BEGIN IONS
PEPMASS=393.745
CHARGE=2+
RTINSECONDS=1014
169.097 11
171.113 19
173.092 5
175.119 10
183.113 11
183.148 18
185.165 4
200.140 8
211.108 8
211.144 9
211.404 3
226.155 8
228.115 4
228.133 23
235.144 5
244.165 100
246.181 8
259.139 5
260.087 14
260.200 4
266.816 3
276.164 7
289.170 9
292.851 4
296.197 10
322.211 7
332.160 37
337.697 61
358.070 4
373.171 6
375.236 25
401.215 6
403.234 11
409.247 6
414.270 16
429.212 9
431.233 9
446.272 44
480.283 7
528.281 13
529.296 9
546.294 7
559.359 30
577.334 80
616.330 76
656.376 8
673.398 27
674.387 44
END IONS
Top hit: LNIAVTR
Estimated confidence: secure
Modified residues: none; Bond coverage: 6 of 6; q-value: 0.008
Assigned peaks: 175.119 [y1], 200.140 [a2], 211.108 [b2-NH3], 228.133 [b2], 259.139 [y2-NH3], 276.164 [y2], 375.236 [y3], 446.272 [y4], 559.359 [y5], 656.376 [y6-NH3], 673.398 [y6]

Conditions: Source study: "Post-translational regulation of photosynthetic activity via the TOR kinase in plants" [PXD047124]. Organism(s): Nicotiana benthamiana. The sample: material: leaf; treatment: biotin labelling; extract: streptavidin enrichment of biotinylated proteins. Digestion protease: trypsin. MS/MS on Q Exactive, fragmentation by HCD.